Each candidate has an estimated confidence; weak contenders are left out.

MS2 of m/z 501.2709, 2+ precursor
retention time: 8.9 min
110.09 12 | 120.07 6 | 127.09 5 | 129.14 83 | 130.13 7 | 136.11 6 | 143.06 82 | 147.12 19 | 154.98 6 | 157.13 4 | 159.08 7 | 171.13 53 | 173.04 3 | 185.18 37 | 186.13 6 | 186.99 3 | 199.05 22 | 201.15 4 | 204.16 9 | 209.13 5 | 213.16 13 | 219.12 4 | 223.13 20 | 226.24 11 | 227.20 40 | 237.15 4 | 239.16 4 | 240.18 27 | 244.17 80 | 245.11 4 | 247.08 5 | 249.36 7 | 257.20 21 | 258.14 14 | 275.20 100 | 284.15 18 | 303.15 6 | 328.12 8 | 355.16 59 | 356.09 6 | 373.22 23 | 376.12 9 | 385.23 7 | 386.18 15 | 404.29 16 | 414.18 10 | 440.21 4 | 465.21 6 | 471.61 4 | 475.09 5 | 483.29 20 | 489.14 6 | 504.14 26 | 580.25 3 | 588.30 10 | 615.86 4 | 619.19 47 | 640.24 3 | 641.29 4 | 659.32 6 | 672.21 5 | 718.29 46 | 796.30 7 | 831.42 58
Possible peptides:
1. AVLVDMEPK | near certain
Mods: none
Formula: C44H76N10O14S
Monoisotopic mass: 1000.5263 Da
Mass error: +0.9 ppm
Neutral mass: 1000.527 Da
Residues whose order the peaks leave open: A1-V2
Fragment annotation: y1 at 147.12, y2 at 244.17, y3 at 373.22, y4 at 504.14, y5 at 619.19, y6 at 718.29, y7 at 831.42, b2 at 171.13, b3 at 284.15, y1-18 at 129.14, y2-18 at 226.24, y3-18 at 355.16, a2 at 143.06

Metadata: Cell lysates digested, fractionated, analysed by LC-MS/MS on an Orbitrap Fusion Lumos. Enzyme: trypsin. The instrument was Orbitrap Fusion Lumos. Expect fragment mass errors of up to 0.5 m/z.